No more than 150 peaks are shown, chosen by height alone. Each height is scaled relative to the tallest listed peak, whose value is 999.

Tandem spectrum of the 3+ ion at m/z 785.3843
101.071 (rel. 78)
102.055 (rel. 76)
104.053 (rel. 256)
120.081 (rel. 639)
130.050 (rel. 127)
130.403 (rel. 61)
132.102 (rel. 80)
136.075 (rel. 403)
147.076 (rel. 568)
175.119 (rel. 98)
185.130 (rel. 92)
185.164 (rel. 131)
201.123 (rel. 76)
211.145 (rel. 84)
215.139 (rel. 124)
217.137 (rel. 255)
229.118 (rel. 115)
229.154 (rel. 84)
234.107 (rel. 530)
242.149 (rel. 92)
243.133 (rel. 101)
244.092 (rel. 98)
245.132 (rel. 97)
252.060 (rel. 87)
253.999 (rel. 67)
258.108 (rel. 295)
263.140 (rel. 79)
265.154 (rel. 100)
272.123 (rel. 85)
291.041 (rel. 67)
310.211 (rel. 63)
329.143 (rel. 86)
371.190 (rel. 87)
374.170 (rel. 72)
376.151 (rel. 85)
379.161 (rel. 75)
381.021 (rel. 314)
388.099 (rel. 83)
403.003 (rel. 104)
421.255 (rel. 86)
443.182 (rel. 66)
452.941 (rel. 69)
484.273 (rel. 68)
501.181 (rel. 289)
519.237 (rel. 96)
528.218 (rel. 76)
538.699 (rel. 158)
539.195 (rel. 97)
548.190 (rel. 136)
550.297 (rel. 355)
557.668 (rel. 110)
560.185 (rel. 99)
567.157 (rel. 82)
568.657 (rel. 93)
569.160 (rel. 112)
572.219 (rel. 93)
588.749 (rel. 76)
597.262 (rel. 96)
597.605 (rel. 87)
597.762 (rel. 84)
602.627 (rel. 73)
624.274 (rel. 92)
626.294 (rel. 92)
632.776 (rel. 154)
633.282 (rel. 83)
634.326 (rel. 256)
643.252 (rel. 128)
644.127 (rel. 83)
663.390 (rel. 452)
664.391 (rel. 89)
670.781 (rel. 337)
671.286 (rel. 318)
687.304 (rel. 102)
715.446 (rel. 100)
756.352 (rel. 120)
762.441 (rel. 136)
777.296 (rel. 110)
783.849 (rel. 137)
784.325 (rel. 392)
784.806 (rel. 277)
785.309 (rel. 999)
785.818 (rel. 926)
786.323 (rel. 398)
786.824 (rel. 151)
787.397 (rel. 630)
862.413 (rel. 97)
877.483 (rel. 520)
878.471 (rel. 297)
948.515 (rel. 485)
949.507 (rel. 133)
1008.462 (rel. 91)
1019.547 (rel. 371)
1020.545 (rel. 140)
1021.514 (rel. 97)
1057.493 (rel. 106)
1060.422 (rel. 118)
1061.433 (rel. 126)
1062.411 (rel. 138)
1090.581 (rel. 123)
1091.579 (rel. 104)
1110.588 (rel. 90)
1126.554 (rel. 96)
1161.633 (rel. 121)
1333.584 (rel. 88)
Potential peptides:
  LMEFLSDNNEAAAADVLEFVR, probability 99%
PTMs: none | Formula: C103H160N26O35S | Precursor mass error: +2.1 ppm | Backbone bonds with an ion: 13 of 20 | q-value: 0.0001 | Source protein: Coatomer subunit beta (COPB1, P53618) | Termini: one end was not made by the enzyme | Order not shown by the fragments: L1-M2, F4-L5, S6-E10, F19-V20
Ions assigned: 175.119 -> y1, 421.255 -> y3, 550.297 -> y4, 663.390 -> y5, 762.441 -> y6, 877.483 -> y7, 948.515 -> y8, 1019.547 -> y9, 1090.581 -> y10, 1161.633 -> y11, 245.132 -> b2, 374.170 -> b3, 634.326 -> b5, 217.137 -> a2, 258.108 -> internal-AAD, 272.123 -> internal-EAA, 329.143 -> internal-AAAD, 102.055 -> imm(E), 104.053 -> imm(M), 120.081 -> imm(F), 664.391 -> y5 iso1, 1020.545 -> y9 iso1, 1091.579 -> y10 iso1

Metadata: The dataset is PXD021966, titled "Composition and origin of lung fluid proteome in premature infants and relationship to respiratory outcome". The analysed material came from Homo sapiens. Recorded for this sample: material: tracheal aspirate; clinical group: intubated premature infant with lung injury. The peptides result from digestion with trypsin. Instrument = Q Exactive; fragmentation = HCD.